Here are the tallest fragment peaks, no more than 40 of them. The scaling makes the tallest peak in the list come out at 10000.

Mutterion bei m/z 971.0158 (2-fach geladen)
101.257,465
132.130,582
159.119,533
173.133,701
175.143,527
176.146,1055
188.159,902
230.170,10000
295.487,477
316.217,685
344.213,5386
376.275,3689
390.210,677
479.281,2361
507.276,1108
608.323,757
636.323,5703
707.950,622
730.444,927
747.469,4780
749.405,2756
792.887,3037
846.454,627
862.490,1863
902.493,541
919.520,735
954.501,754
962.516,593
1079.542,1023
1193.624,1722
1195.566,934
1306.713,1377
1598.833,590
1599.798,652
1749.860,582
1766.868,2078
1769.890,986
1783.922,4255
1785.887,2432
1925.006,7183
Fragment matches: tag ion at 230.170, a1+ at 316.217, b1+ at 344.213, y1+ at 376.275, a2+ at 479.281, b2+ at 507.276, a3+ at 608.323, b3+ at 636.323, y4-NH3+ at 730.444, y4+ at 747.469, b4+ at 749.405, b5+ at 862.490, y6-NH3+ at 902.493, y6+ at 919.520, precursor-NH3++ at 962.516, b7+ at 1079.542
Candidates:
  [TMT6plex]-NYELLC[Carbamidomethyl]GDNTRK[TMT6plex]	0.99
Modified residues: a TMT 6/10/11-plex tag on the N-terminus, carbamidomethylation on C6 and a TMT 6/10/11-plex tag on K12
Chemical formula: C77[13C]8H139N21[15N]2O26S
Monoisotopic mass: 1940.0191 Da
Cleavages seen: 9 of 11
Residues the ladder does not order: N9-R11

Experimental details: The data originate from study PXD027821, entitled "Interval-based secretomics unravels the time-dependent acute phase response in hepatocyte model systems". Source organism: Homo sapiens. Sample details: material: secretome (cell culture supernatant). The protease used was trypsin. Acquired on Q Exactive.